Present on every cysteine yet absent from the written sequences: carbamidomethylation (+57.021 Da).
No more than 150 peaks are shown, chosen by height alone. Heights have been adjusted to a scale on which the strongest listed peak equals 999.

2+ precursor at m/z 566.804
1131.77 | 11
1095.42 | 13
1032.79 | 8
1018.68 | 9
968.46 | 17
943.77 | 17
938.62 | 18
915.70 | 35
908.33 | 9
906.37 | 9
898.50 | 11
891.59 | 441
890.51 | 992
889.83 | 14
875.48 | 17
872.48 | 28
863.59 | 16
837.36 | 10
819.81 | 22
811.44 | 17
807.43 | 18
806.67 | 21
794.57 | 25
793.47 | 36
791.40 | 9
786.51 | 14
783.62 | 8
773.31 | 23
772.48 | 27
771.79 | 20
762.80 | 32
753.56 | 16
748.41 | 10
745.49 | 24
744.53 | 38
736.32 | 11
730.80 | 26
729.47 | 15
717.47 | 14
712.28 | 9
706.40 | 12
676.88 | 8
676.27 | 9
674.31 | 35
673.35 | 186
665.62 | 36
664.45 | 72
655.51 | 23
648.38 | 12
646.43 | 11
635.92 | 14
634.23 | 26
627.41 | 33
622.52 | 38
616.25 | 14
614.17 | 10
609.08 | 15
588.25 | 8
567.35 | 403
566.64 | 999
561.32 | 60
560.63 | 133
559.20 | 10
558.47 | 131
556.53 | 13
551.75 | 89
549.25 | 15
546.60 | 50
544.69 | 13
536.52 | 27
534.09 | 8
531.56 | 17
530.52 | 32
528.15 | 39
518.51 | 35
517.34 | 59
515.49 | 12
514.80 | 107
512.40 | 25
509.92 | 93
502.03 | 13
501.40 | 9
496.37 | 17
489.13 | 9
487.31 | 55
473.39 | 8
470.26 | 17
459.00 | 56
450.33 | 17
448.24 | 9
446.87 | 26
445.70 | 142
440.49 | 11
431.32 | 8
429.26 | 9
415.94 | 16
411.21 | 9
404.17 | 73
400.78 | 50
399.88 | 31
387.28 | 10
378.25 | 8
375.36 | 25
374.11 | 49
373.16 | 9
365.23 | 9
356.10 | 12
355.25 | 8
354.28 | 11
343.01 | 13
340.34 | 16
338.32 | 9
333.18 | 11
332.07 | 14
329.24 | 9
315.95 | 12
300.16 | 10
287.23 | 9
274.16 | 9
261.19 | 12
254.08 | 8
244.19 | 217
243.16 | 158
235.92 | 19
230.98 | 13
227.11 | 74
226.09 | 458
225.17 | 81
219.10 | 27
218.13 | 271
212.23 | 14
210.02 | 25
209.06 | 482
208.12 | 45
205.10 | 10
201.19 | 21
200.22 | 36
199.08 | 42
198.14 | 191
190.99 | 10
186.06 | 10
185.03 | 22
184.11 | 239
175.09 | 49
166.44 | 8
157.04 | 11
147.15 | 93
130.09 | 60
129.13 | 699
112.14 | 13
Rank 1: NKPEFLADAK (firm)
PTMs: none; Molecular formula: C51H81N13O16; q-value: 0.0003; Protein: Aldehyde dehydrogenase (aldA, A0A1S1P1Q5); Position in protein: 2-11; Species: Methylorubrum extorquens; Measured neutral mass: 1131.593 Da; Residues the ladder does not order: A7-D8
Peak labels:
890.51 → y8
129.13 → y1-H2O
226.09 → b2-NH3
891.59 → y8+i
218.13 → y2
243.16 → b2
445.70 → y8²⁺
147.15 → y1
509.92 → y9²⁺
225.17 → b2-H2O
404.17 → y4
664.45 → y6
517.34 → y5
665.62 → y6+i
793.47 → y7
872.48 → y8-H2O
772.48 → a7

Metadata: Origin (species): Methylorubrum extorquens PA1. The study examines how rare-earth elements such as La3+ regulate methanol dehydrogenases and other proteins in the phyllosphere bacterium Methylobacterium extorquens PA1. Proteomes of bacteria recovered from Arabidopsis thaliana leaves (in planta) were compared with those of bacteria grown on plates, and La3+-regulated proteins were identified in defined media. The sample: strain: PA1; material: bacterial cells. The sample was digested using trypsin. Recorded with HCD fragmentation (instrument: Orbitrap Fusion). Fragment masses are of low resolution, good to about 0.5 m/z.